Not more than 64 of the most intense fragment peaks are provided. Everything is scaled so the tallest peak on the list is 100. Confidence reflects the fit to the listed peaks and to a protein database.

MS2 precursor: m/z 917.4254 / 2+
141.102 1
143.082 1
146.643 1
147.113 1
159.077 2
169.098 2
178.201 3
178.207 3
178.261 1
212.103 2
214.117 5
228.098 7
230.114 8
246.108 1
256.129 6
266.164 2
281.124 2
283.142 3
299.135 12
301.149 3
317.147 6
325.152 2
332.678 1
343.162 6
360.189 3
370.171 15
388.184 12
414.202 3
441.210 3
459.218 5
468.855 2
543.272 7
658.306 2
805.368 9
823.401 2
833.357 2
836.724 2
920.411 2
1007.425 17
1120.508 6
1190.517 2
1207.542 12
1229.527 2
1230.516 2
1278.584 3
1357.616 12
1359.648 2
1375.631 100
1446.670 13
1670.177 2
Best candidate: ASSAAAPASLSDFDMQHK (secure)
Modifications: none
Elemental formula: C77H120N22O28S
Precursor error: -0.0 ppm
Cleavages seen: 13 of 17
Measured neutral mass: 1832.836 Da
Specificity: one end was not made by the enzyme
Annotation: 1375.631 = y12+, 1007.425 = y8+, 370.171 = b5-H2O+, 1446.670 = y13+, 388.184 = b5+, 1207.542 = y10+, 299.135 = b4-H2O+, 1357.616 = y12-H2O+, 805.368 = y6+, 230.114 = int(SAA), 228.098 = b3-H2O+, 543.272 = y4+, 317.147 = b4+, 256.129 = int(PAS), 1120.508 = y9+, 459.218 = b6+, 214.117 = int(AAA), 441.210 = b6-H2O+, 301.149 = int(SAAA), 360.189 = a5+, 1278.584 = y11+, 266.164 = y2-H2O+, 169.098 = int(AP), 159.077 = b2+, 658.306 = y5+, 212.103 = int(SAA-H2O), 1190.517 = y10-NH3+, 246.108 = b3+, 141.102 = int(AP-CO), 143.082 = int(AA), 147.113 = y1+

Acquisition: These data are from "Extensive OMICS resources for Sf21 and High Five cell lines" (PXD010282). Species in the dataset: Spodoptera frugiperda and Trichoplusia ni. Recorded for this sample: strain: High Five; material: cells; extract: tryptic peptides, high pH reversed-phase prefractionated; method: MaxQuant Andromeda peak list, HCD FTMS. Peptides were generated by digestion with trypsin. The software merged each recognised isotope cluster into one peak at charge 1.